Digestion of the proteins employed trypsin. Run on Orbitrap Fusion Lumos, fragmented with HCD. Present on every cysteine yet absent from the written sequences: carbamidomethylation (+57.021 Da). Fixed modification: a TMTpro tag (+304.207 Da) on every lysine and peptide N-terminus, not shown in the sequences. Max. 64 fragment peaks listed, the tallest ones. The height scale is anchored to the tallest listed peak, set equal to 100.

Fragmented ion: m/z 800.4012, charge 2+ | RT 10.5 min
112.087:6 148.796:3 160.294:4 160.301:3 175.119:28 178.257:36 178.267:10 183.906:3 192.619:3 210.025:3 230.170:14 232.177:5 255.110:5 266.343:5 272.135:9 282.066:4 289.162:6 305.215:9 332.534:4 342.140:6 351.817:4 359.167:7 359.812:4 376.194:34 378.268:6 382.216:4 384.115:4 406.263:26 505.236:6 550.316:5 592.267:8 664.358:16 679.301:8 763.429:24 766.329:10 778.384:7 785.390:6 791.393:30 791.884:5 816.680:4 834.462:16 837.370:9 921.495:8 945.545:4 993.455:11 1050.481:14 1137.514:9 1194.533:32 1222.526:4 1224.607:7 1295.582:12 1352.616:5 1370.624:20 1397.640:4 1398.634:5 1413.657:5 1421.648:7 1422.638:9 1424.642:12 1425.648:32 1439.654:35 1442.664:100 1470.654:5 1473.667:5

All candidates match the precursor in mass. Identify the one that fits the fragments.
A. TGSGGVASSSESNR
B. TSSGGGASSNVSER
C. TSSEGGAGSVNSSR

A (TGSGGVASSSESNR). Matching b and y ions: 19 for A, 4 for B and 3 for C.

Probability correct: 99%
Interpreted peaks: y1 = 175.12 | y2 = 289.16 | y3 = 376.19 | y4 = 505.24 | y5 = 592.27 | y6 = 679.30 | y7 = 766.33 | y8 = 837.37 | y10 = 993.46 | y11 = 1050.48 | y12 = 1137.51 | y13 = 1194.53 | b1 = 406.26 | b3 = 550.32 | b5 = 664.36 | b6 = 763.43 | b7 = 834.46 | b8 = 921.50 | b11 = 1224.61 | y2-NH3 = 272.14 | y3-NH3 = 359.17 | a1 = 378.27 | precursor-H2O^2 = 791.39 | precursor-NH3^2 = 791.88 | imm R-NH3 = 112.09 | whole tag = 305.22